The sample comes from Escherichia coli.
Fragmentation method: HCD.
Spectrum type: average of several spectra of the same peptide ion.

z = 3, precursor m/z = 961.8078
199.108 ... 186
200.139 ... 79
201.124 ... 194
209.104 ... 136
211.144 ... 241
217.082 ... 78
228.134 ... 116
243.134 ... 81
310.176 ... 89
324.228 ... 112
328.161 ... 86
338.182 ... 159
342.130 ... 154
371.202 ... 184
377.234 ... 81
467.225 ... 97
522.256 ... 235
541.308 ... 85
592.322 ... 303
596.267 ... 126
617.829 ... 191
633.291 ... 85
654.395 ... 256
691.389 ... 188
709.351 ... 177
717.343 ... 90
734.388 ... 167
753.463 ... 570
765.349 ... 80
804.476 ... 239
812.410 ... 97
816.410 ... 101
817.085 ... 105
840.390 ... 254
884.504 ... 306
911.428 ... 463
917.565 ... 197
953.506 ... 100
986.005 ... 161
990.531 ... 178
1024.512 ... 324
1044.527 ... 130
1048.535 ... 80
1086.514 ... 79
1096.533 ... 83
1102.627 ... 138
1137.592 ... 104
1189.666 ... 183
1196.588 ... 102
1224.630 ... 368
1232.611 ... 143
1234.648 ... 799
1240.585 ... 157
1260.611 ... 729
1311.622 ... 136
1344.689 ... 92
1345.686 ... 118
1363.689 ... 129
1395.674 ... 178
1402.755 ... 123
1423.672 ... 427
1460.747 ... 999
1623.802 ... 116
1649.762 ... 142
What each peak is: 211.144 -> internal PL | 217.082 -> internal SE | 243.134 -> internal LE | 324.228 -> internal PLL | 338.182 -> y2 | 371.202 -> b3 | 377.234 -> b7^2 | 467.225 -> y3 | 541.308 -> b5 | 596.267 -> y4 | 617.829 -> y10^2 | 654.395 -> b6 | 709.351 -> y5 | 753.463 -> b7 | 812.410 -> y13^2 | 840.390 -> y6 | 884.504 -> b8 | 911.428 -> y7 | 1024.512 -> y8 | 1044.527 -> b9 | 1137.592 -> y9 | 1232.611 -> a11 | 1234.648 -> y10 | 1260.611 -> b11 | 1345.686 -> y11-H2O | 1363.689 -> y11 | 1395.674 -> a12 | 1423.672 -> b12 | 1460.747 -> y12 | 1623.802 -> y13 | 1649.762 -> b14
Match: RVDGLLVMC[+57.0215]SEYPEPLLAMLEEYR (0.99)
Theoretical neutral mass: 2882.4017 Da; Taxon: Escherichia coli; Order taken from the database: R1-D3, G4-L5, S10-E11, Y23-R24